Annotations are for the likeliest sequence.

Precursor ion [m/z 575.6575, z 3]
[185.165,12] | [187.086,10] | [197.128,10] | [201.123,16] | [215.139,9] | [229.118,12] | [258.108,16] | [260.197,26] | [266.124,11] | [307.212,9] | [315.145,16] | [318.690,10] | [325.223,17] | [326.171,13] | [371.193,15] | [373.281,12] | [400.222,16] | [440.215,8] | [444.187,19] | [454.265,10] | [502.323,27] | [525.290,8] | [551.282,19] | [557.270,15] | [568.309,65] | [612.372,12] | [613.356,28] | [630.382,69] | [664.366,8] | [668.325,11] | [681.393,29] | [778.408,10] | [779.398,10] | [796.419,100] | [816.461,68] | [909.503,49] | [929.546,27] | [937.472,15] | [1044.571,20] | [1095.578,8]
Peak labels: y2 260.197, y3 373.281, y4 502.323, y5 630.382, y6 816.461, y7 929.546, y8 1044.571, b3 325.223, b4 454.265, b5 568.309, b6 681.393, b7 796.419, b8 909.503, b9 1095.578, y5-H2O 612.372, y5-NH3 613.356, y6-NH3++ 400.222, b3-H2O 307.212, b5-NH3 551.282, b6-NH3 664.366, b7-H2O 778.408, b7-NH3 779.398, b11-NH3++ 668.325, int PV 197.128, int VE-CO 201.123, int VE 229.118, int QE 258.108, int WQ 315.145, int PVE 326.171, int QEI 371.193, int PVEN 440.215, int WQE 444.187, int LWQE 557.270
Proposed peptides:
1. KPVENIDLWQEILK	confident
Theoretical neutral mass: 1723.9509 Da
Backbone bonds with an ion: 10 of 13
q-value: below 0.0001
Source protein: Ribonuclease H (rnhA, H2VFJ7)
Location: 97-110

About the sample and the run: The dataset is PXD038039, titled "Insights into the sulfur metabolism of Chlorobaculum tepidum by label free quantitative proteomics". The sample is from Chlorobaculum tepidum TLS. Recorded for this sample: material: whole cell lysate; time: 20 hours post incubation. Digested with trypsin. Fragmentation method: HCD.